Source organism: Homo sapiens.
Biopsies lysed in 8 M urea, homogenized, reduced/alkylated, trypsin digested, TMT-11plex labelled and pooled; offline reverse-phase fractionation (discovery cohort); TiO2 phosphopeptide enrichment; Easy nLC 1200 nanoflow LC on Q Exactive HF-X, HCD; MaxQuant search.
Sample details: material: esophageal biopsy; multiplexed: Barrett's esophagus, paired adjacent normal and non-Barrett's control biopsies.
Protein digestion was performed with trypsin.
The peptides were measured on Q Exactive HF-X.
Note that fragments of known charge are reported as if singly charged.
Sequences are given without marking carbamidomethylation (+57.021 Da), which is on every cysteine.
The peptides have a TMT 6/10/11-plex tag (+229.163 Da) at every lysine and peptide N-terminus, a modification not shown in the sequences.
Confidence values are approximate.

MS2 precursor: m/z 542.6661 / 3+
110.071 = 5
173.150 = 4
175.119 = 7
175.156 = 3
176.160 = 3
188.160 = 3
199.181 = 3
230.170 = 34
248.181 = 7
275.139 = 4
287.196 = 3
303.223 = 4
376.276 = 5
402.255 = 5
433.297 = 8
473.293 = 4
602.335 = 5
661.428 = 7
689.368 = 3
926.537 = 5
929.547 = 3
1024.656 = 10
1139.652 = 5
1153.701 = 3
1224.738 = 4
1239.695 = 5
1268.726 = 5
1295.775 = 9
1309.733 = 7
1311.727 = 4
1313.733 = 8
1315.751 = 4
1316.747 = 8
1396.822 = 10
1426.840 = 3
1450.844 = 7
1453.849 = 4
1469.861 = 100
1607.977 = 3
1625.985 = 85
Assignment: TAAESFKGK
Confidence: 90%
Mods: only the fixed ones
Monoisotopic mass: 1624.9757 Da
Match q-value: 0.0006
Source protein: Protein disulfide-isomerase (P4HB, P07237)
Residues whose order the peaks leave open: F6-K7
Assignments:
110.071 = 5 (none)
173.150 = 4 (none)
175.119 = 7 (none)
175.156 = 3 (none)
176.160 = 3 (none)
188.160 = 3 (none)
199.181 = 3 (none)
230.170 = 34 (tag ion)
248.181 = 7 (none)
275.139 = 4 (none)
287.196 = 3 (none)
303.223 = 4 (a1)
376.276 = 5 (y1)
402.255 = 5 (b2)
433.297 = 8 (y2)
473.293 = 4 (b3)
602.335 = 5 (b4)
661.428 = 7 (none)
689.368 = 3 (b5)
926.537 = 5 (none)
929.547 = 3 (none)
1024.656 = 10 (y5)
1139.652 = 5 (none)
1153.701 = 3 (y6)
1224.738 = 4 (y7)
1239.695 = 5 (none)
1268.726 = 5 (none)
1295.775 = 9 (y8)
1309.733 = 7 (none)
1311.727 = 4 (none)
1313.733 = 8 (none)
1315.751 = 4 (none)
1316.747 = 8 (none)
1396.822 = 10 (none)
1426.840 = 3 (none)
1450.844 = 7 (none)
1453.849 = 4 (none)
1469.861 = 100 (none)
1607.977 = 3 (none)
1625.985 = 85 (precursor)